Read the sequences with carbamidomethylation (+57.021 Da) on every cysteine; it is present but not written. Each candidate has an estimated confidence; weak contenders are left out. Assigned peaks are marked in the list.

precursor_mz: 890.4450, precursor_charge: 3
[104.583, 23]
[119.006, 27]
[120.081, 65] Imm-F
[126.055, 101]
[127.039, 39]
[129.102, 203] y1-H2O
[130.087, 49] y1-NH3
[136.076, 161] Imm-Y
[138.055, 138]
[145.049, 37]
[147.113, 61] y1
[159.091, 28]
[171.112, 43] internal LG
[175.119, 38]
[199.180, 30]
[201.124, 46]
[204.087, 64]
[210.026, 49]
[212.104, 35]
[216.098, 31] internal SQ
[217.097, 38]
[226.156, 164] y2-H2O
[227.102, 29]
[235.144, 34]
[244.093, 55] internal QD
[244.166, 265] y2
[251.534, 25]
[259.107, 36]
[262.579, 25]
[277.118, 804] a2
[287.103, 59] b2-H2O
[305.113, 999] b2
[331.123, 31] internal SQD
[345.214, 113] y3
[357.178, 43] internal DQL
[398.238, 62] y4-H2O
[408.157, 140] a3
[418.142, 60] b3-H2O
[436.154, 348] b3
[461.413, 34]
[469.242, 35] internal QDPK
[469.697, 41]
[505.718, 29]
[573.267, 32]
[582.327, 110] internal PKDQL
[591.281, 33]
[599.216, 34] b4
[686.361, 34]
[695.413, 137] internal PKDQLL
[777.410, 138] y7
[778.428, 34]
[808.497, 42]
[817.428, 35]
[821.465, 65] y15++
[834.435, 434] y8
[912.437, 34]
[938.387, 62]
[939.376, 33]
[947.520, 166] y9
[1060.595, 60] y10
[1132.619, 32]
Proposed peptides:
1) (+42.01)-DFMYVSQDPKDQLLLGPTYATPK	0.99
Modified residues: acetylation on the N-terminus
Calculated mass: 2668.3095 Da
Error: +1.4 ppm
Protein: Trifunctional enzyme subunit beta, mitochondrial (HADHB, P55084)
Neutral mass: 2668.313 Da
Stretches of unproven order: D1-F2, V5-D8, P9-L13, P17-A20

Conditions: The sample analysed here came from Homo sapiens. Ejaculated human spermatozoa proteins fractionated and trypsin-digested; shotgun LC-MS/MS on Q Exactive instruments, with targeted LC-SRM and immunohistochemistry validation. Protease used: trypsin. Fragmentation method: HCD.